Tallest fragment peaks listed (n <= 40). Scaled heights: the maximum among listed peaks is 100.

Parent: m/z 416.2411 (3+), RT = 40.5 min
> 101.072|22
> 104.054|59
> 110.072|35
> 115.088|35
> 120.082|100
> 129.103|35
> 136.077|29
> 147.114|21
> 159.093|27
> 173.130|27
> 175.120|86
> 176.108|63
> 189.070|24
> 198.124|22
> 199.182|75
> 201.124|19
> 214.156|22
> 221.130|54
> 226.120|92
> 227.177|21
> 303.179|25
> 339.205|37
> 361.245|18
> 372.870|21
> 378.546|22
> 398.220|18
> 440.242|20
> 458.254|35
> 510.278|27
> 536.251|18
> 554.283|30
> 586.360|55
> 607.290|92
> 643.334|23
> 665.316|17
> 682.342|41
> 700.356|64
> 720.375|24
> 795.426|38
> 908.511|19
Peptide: IPQIIQNHQR
Est. probability: 0.99
PTMs: none
Elemental formula: C54H91N19O15
Calculated mass: 1245.6942 Da
Matched intensity: 29%
Protein's organism: Candida albicans
Order not fixed by the main ion series: P2-Q3
Peaks accounted for:
> 101.072|22 "imm(Q)"
> 104.054|59 "n/a"
> 110.072|35 "imm(H)"
> 115.088|35 "n/a"
> 120.082|100 "n/a"
> 129.103|35 "n/a"
> 136.077|29 "n/a"
> 147.114|21 "n/a"
> 159.093|27 "n/a"
> 173.130|27 "n/a"
> 175.120|86 "y1"
> 176.108|63 "n/a"
> 189.070|24 "n/a"
> 198.124|22 "n/a"
> 199.182|75 "n/a"
> 201.124|19 "n/a"
> 214.156|22 "n/a"
> 221.130|54 "n/a"
> 226.120|92 "n/a"
> 227.177|21 "n/a"
> 303.179|25 "y2"
> 339.205|37 "b3"
> 361.245|18 "n/a"
> 372.870|21 "n/a"
> 378.546|22 "y9^3"
> 398.220|18 "y6^2"
> 440.242|20 "y3"
> 458.254|35 "n/a"
> 510.278|27 "y8-17^2"
> 536.251|18 "n/a"
> 554.283|30 "y4"
> 586.360|55 "n/a"
> 607.290|92 "n/a"
> 643.334|23 "n/a"
> 665.316|17 "y5-17"
> 682.342|41 "y5"
> 700.356|64 "n/a"
> 720.375|24 "n/a"
> 795.426|38 "y6"
> 908.511|19 "y7"

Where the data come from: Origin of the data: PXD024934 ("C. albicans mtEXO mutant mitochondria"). Species sampled: Candida albicans. Conditions of this sample: material: isolated mitochondria; extract: FASP trypsin digest. Proteolytic enzyme: trypsin. The spectra come from LTQ Orbitrap Elite, and fragmentation was by HCD.